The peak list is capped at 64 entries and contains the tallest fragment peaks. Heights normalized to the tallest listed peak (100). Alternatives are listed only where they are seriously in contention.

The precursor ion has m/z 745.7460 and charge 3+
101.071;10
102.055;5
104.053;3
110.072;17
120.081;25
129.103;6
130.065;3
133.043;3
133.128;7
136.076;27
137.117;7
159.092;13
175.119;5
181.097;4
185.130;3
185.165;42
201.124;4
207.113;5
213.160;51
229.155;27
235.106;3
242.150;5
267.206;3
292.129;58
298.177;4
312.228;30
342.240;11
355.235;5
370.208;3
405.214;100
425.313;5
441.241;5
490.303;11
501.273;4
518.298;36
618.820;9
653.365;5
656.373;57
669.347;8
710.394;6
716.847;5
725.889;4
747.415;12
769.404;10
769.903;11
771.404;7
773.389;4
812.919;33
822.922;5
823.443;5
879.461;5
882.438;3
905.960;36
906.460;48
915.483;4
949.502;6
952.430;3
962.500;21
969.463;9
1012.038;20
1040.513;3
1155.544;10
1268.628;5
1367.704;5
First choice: LVVLWSSLTPRPDDPSPLSR
Confidence: 99%
Close rivals: none close
Mods: none
Chemical formula: C101H163N27O30
Backbone bonds with an ion: 11 of 19
Order not shown by the fragments: L1-V2, P10-D13, P15-S19
Matched peaks:
175.119  y1
656.373  y6
771.404  y7
618.820  y11^2+
669.347  y12^2+
725.889  y13^2+
769.404  y14^2+
812.919  y15^2+
905.960  y16^2+
962.500  y17^2+
1012.038  y18^2+
213.160  b2
312.228  b3
425.313  b4
185.165  a2
298.177  SPL internal
159.092  imm. W
769.903  y14^2+ isotope
906.460  y16^2+ isotope

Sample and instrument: Sample from Homo sapiens. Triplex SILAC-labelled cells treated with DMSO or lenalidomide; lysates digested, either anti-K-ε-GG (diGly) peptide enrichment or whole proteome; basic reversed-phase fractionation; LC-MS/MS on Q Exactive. Conditions of this sample: extract: whole proteome; method: triplex SILAC (light/medium/heavy), basic reversed-phase fractionation, Q Exactive; silac mix: light DMSO, medium lenalidomide 1 uM, heavy lenalidomide 10 uM; fraction: 11. The peptide ions were fragmented by HCD.